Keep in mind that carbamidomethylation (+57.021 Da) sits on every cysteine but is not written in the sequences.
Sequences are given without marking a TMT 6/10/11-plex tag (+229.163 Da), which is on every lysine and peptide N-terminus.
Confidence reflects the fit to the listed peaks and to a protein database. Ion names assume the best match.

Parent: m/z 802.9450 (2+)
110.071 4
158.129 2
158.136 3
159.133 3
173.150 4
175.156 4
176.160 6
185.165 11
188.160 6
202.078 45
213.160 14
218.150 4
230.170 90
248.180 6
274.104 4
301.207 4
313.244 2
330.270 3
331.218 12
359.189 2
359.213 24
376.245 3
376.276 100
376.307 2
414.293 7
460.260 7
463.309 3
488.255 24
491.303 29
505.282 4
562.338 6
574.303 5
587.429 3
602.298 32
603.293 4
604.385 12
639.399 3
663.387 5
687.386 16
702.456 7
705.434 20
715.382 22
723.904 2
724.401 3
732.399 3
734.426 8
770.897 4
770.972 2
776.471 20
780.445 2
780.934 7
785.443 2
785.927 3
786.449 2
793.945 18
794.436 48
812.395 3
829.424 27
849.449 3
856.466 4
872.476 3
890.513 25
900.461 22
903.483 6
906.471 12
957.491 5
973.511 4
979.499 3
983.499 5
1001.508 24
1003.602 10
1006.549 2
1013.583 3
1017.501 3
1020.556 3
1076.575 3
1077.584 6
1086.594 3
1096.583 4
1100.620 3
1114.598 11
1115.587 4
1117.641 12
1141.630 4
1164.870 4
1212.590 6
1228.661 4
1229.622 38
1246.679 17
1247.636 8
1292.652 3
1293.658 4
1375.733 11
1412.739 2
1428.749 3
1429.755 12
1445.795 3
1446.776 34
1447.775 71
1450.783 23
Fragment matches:
mz,ion
376.276,y1
230.170,cleaved tag
794.436,parent-17^2+
1229.622,b9
602.298,b3
491.303,y2
829.424,b5
890.513,y6
488.255,b2
1001.508,b7
359.213,b1
715.382,b4
900.461,b6
705.434,y4
776.471,y5
793.945,parent-18^2+
1246.679,y9
687.386,a4
604.385,y3
331.218,a1
1117.641,y8
1114.598,b8
1003.602,y7
460.260,a2
1212.590,b9-17
574.303,a3
983.499,b7-18
1096.583,b8-18
973.511,a7
1100.620,y8-17
1086.594,a8
812.395,b5-17
Potential peptides:
#1 EENLNATIDK	0.99
Chemical formula: C63[13C]8H119N15[15N]2O24 | Precursor mass error: -4.3 ppm | Cleavages seen: 9 of 9 | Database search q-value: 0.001

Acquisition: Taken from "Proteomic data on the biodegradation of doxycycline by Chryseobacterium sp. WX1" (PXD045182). Species: Chryseobacterium sp. P567. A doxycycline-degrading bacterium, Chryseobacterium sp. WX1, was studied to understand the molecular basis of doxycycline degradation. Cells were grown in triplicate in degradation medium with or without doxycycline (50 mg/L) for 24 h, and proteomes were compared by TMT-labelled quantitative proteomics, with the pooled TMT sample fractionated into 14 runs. Sample details: strain: WX1; material: cells; time: 24 h; medium: doxycycline degradation medium. For digestion, trypsin was used. Acquired on Orbitrap Exploris 480 with HCD.